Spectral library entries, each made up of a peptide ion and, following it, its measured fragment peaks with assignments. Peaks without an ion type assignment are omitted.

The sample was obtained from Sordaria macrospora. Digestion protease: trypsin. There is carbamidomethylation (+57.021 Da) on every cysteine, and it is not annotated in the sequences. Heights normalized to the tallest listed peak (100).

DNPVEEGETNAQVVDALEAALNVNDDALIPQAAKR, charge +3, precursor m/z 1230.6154
<peaks>
299.13; 3.6 (a3)
310.10; 2.7 (b3-NH3)
326.17; 21.0 (internal-PVE)
327.13; 17.5 (b3)
398.20; 13.0 (a4)
409.17; 4.7 (b4-NH3)
426.20; 13.6 (b4)
445.29; 1.7 (y4)
455.22; 11.8 (internal-PVEE)
512.23; 2.0 (internal-PVEEG)
538.22; 5.9 (b5-NH3)
555.24; 8.2 (b5)
641.27; 3.6 (internal-PVEEGE)
653.38; 2.2 (y6-NH3)
667.25; 1.9 (b6-NH3)
670.40; 100.0 (y6)
684.28; 4.5 (b6)
783.48; 11.2 (y7)
870.35; 2.9 (b8)
896.56; 4.2 (y8)
967.61; 11.9 (y9)
1082.63; 7.1 (y10)
1156.48; 2.0 (b11)
1197.64; 2.6 (y11)
1311.70; 14.0 (y12)
1524.81; 9.5 (y14)
1624.28; 2.6 (y31-NH3++)
1637.90; 5.3 (y15)
1708.90; 4.0 (y16)
2022.07; 2.4 (y19)
2093.11; 2.4 (y20)
2406.27; 3.5 (y23)
2820.46; 16.4 (y27)
2989.46; 3.5 (y29-NH3)
3460.73; 9.1 (y33)
</peaks>
How sure: 99%

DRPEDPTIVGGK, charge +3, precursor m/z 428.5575
<peaks>
129.10; 26.0 (y1-H2O)
130.09; 8.7 (y1-NH3)
147.11; 13.5 (y1)
171.11; 6.8 (internal-PT-CO)
181.10; 1.4 (internal-PT-H2O)
185.16; 4.1 (internal-IV-CO)
186.12; 4.7 (y2-H2O)
199.11; 6.0 (internal-PT)
204.13; 14.3 (y2)
213.16; 1.9 (internal-IV)
243.14; 2.8 (y3-H2O)
255.11; 13.6 (b2-NH3)
261.16; 50.4 (y3)
272.13; 15.7 (b2)
307.13; 2.6 (b5++)
336.21; 10.2 (y7++)
342.13; 10.6 (internal-PED)
360.22; 53.8 (y4)
397.18; 1.8 (b7-H2O++)
422.55; 8.5 (parent-H2O+++)
453.72; 2.1 (b8-H2O++)
470.23; 2.9 (a4)
473.31; 27.6 (y5)
498.23; 25.4 (b4)
574.36; 15.3 (y6)
595.25; 6.2 (b5-H2O)
613.26; 100.0 (b5)
653.40; 4.8 (y7-H2O)
671.40; 6.9 (y7)
710.31; 6.0 (b6)
783.36; 3.8 (a7)
793.35; 21.9 (b7-H2O)
794.34; 1.6 (b7-NH3)
811.36; 13.5 (b7)
924.43; 1.7 (b8)
</peaks>
How sure: 99%

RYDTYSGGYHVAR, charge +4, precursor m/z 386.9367
<peaks>
110.07; 16.8 (H immonium)
112.09; 2.3 (R-NH3 immonium)
136.08; 100.0 (Y immonium)
145.06; 4.5 (internal-SG)
175.12; 12.3 (y1)
202.08; 4.7 (internal-SGG)
209.14; 1.4 (internal-HV-CO)
237.14; 4.1 (internal-HV)
241.64; 13.0 (y4++)
246.16; 12.2 (y2)
292.18; 4.7 (a2)
301.13; 1.9 (internal-YH)
320.17; 8.6 (b2)
345.22; 23.9 (y3)
351.69; 6.9 (y6++)
358.15; 1.4 (internal-GYH)
380.20; 12.9 (y7++)
414.71; 2.3 (y8-H2O++)
418.17; 2.8 (b3-NH3)
423.71; 20.8 (y8++)
435.20; 44.4 (b3)
482.28; 27.0 (y4)
508.25; 6.6 (a4)
518.24; 13.1 (b4-H2O)
536.25; 38.5 (b4)
645.35; 8.6 (y5)
671.32; 5.1 (a5)
699.31; 4.4 (b5)
702.37; 7.9 (y6)
759.38; 8.3 (y7)
846.42; 3.9 (y8)
</peaks>
How sure: 99%

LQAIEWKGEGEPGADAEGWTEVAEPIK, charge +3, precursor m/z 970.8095
<peaks>
211.14; 5.7 (internal-PI)
225.12; 16.0 (b2-NH3)
226.12; 6.6 (internal-PGA)
242.15; 59.2 (b2)
313.19; 50.3 (b3)
341.14; 37.1 (internal-GEPG)
357.25; 65.2 (y3)
398.27; 7.1 (a4)
412.18; 10.3 (internal-PGADA)
426.27; 6.5 (b4)
442.23; 7.3 (internal-QAIE)
468.28; 15.1 (y4-H2O)
486.29; 16.7 (y4)
500.25; 5.0 (internal-AIEW)
541.22; 18.7 (internal-PGADAE)
555.32; 5.4 (b5)
557.33; 24.0 (y5)
656.40; 18.2 (y6)
741.39; 9.5 (b6)
785.44; 20.2 (y7)
886.49; 61.0 (y8)
1055.55; 12.5 (b9)
1072.57; 30.8 (y9)
1112.57; 5.5 (b10)
1129.59; 100.0 (y10)
1241.62; 60.1 (b11)
1258.64; 25.8 (y11)
1329.66; 29.2 (y12)
1444.69; 15.5 (y13)
1651.79; 8.0 (y16-H2O)
1669.80; 51.2 (y16)
2041.93; 6.8 (y20)
2356.08; 6.4 (y22)
2669.26; 23.7 (y25)
</peaks>
How sure: 99%

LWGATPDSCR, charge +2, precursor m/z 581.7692
<peaks>
86.10; 30.0 (L/I immonium)
159.09; 19.6 (W immonium)
175.12; 4.7 (y1)
230.11; 1.5 (internal-GAT)
244.11; 5.0 (internal-WG)
272.17; 28.1 (a2)
300.17; 15.6 (b2)
315.14; 3.4 (internal-WGA)
317.63; 2.3 (y5++)
357.19; 9.8 (b3)
422.18; 19.1 (y3)
537.21; 1.8 (y4)
617.23; 4.2 (y5-NH3)
634.26; 46.5 (y5)
735.31; 17.5 (y6)
806.34; 9.6 (y7)
845.35; 6.7 (y8-H2O)
863.36; 100.0 (y8)
1049.44; 5.0 (y9)
</peaks>
How sure: 99%